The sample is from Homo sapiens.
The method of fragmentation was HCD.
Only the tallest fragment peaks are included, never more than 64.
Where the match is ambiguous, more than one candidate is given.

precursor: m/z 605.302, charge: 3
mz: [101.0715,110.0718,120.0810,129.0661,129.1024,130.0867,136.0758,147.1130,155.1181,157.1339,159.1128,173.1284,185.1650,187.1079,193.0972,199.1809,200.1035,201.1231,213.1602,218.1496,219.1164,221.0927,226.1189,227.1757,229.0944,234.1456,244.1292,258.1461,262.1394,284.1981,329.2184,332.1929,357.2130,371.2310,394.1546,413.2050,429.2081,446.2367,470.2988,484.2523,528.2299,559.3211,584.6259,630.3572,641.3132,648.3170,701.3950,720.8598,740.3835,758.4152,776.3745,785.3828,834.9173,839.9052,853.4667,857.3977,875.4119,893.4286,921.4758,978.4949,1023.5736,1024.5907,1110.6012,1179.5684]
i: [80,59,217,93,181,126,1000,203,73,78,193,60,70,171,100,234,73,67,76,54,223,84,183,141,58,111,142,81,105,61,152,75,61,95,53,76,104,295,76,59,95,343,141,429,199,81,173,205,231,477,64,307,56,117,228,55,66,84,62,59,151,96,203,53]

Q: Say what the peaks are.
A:
* 136.0758 = imm. Y
* 758.4152 = y8+
* 630.3572 = y6+
* 559.3211 = y5+
* 446.2367 = y4+
* 199.1809 = a2+
* 120.0810 = imm. F
* 147.1130 = y1+
* 129.1024 = y1-H2O+
* 701.3950 = y7+
* 227.1757 = b2+
* 130.0867 = y1-NH3+
* 429.2081 = y4-NH3+
* 193.0972 = int. GY-CO
* 129.0661 = int. GA
* 221.0927 = int. GY
* 648.3170 = b6+
* 101.0715 = int. GA-CO
* 332.1929 = y3+
* 200.1035 = int. GAA
* 201.1231 = y2-NH3+
* 875.4119 = b9-H2O+
* 921.4758 = y9+
* 284.1981 = b3+
* 978.4949 = y10+
* 229.0944 = int. NN
* 218.1496 = y2+

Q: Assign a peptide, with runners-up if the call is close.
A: LLGC[Carbamidomethyl]GFSTGYGAAINNAK (prob. 0.99)